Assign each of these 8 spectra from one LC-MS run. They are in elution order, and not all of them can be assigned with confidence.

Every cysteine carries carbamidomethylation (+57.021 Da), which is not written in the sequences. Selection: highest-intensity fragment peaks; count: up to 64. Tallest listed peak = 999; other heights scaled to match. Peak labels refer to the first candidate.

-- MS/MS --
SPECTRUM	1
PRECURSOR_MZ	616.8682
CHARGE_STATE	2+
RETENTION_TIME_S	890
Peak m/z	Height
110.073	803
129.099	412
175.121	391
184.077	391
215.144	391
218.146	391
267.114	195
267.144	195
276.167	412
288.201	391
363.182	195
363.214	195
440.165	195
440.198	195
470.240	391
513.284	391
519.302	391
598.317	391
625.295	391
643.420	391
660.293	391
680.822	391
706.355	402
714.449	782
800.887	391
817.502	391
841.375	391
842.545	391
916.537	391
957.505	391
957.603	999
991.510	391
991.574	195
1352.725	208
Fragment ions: y2 +AK (218.146), y6 (643.420), y7 +A (714.449), y8 +K (842.545), b2 +FK (276.167), b4 +DK (519.302), b8 (916.537)
Sequence: FKDKANIVVAK
Estimated probability: 0.75

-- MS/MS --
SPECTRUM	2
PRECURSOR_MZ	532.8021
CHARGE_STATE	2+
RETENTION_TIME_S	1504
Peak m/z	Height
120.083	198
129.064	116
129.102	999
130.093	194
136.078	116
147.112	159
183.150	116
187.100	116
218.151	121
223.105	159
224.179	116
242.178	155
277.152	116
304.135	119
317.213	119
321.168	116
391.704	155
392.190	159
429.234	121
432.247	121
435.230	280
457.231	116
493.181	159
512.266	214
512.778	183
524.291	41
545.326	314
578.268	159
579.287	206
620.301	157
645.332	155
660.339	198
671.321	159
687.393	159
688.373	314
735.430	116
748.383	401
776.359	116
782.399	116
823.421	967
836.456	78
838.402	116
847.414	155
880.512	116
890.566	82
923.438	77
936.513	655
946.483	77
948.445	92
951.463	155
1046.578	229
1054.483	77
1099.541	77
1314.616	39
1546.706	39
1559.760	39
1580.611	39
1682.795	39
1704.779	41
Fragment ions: y1 +K (147.112), y2 +A (218.151), y3 +V (317.213), y4 +D (432.247), y5 +I (545.326), y7 +YD (823.421), y8 +L (936.513), b6 (748.383), y1-H2O (129.102), b2-H2O (224.179), parent-NH3++ (524.291), imm(Y) (136.078)
Sequence: KLYDIDVAK
Estimated probability: 0.99

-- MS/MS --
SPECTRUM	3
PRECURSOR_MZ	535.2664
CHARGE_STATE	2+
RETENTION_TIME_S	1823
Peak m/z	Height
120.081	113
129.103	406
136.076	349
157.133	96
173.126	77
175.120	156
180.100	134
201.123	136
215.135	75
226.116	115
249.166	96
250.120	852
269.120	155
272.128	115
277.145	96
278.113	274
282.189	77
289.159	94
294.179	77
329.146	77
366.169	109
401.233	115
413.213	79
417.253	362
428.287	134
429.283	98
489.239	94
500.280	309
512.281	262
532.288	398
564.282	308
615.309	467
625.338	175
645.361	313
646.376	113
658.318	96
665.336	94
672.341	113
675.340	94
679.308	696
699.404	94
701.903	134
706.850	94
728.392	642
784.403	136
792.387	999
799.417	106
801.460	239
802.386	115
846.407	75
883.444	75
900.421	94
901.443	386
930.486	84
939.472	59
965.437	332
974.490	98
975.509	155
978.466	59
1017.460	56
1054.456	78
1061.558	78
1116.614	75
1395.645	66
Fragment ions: y1 +R (175.120), y2 +N (289.159), y3 +K (417.253), y5 +EE (675.340), y7 +EP (901.443), y5-NH3 (658.318), y7-H2O (883.444)
Sequence: APEPEEKNR
Estimated probability: 0.65

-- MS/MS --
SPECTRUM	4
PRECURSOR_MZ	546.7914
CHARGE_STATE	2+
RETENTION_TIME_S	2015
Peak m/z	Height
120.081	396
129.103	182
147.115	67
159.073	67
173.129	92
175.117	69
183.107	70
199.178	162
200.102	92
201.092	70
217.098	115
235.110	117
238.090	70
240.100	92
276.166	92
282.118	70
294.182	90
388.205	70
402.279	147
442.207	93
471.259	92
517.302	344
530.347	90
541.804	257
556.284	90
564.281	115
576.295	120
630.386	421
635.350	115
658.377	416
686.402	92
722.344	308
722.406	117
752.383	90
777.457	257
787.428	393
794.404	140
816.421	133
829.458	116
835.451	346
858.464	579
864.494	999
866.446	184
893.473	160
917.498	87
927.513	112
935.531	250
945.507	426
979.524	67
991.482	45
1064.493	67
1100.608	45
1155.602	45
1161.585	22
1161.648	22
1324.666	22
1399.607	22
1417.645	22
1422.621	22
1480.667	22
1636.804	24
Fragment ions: y1 +R (175.117), y5 (658.377), y6 +E (787.428), y7 +A (858.464), y8 +S (945.507), b2 +FS (235.110), b2-H2O (217.098), imm(F) (120.081)
Sequence: FSAEQELIR
Estimated probability: 0.70

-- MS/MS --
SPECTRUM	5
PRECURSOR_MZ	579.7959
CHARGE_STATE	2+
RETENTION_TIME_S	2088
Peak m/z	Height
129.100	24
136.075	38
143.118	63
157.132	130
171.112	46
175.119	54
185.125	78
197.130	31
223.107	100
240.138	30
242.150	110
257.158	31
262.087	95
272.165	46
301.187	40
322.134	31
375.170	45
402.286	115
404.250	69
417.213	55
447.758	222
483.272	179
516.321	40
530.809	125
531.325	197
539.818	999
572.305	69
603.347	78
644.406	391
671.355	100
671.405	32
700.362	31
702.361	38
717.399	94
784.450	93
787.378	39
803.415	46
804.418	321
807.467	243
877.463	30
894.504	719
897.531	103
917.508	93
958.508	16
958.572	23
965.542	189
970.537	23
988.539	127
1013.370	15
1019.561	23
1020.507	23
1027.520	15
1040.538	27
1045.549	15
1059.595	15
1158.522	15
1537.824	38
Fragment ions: none made
Sequence: none found

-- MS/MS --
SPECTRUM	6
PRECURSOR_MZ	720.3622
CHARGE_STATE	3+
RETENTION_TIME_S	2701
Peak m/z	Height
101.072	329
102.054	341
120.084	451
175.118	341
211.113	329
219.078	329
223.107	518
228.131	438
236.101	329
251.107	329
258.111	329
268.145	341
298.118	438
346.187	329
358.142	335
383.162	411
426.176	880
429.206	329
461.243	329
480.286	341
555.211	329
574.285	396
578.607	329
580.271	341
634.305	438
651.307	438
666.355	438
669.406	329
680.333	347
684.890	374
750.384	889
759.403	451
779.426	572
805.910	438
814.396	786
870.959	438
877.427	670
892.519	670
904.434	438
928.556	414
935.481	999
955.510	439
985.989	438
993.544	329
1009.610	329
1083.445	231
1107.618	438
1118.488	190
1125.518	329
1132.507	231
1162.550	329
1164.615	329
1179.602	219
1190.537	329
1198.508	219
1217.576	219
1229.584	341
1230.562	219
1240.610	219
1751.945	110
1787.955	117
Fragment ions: y1 +R (175.118), y5 (669.406), y12++ (750.384), y14++ +IQ (870.959), y15++ +E (935.481), y16++ +T (985.989), y13-NH3++ (805.910), imm(E) (102.054)
Sequence: TSTEIQMQLEAEERPLQR
Estimated probability: 0.90

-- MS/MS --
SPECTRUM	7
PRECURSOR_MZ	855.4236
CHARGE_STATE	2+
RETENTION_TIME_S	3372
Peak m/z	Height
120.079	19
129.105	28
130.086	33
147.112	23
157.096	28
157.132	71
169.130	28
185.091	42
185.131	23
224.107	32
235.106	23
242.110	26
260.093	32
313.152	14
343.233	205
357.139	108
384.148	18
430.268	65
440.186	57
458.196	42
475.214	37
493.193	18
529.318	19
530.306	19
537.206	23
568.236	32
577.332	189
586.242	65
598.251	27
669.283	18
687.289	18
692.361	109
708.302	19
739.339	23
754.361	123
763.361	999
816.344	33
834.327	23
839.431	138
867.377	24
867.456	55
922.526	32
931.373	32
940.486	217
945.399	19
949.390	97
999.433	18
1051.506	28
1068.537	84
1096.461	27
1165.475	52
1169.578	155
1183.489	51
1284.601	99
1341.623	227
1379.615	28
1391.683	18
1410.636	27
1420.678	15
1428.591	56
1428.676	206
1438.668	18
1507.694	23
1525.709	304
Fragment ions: none made
Sequence: unknown

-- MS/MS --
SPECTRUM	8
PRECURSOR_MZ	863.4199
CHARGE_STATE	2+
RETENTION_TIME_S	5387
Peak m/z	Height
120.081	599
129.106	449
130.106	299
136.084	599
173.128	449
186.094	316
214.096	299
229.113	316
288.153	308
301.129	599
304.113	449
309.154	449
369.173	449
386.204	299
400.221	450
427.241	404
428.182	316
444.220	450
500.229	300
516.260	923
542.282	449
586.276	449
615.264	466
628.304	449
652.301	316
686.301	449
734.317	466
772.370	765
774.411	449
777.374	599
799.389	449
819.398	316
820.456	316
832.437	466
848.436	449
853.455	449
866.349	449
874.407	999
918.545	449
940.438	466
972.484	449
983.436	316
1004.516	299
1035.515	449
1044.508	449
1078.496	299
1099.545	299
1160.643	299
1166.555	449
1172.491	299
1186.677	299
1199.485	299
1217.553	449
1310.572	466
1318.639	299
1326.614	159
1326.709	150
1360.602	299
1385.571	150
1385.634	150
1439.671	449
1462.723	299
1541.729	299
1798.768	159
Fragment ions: none made
Sequence: no reliable match

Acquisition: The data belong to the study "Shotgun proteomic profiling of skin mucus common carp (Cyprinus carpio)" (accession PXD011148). The sample analysed here came from Cyprinus carpio. Conditions of this sample: material: skin mucus; treatment: Ichthyophthirius multifiliis exposure by cohabitation; time: 1 day post-exposure; group: exposed 1 day. Enzyme: trypsin. Spectra from TripleTOF 5600.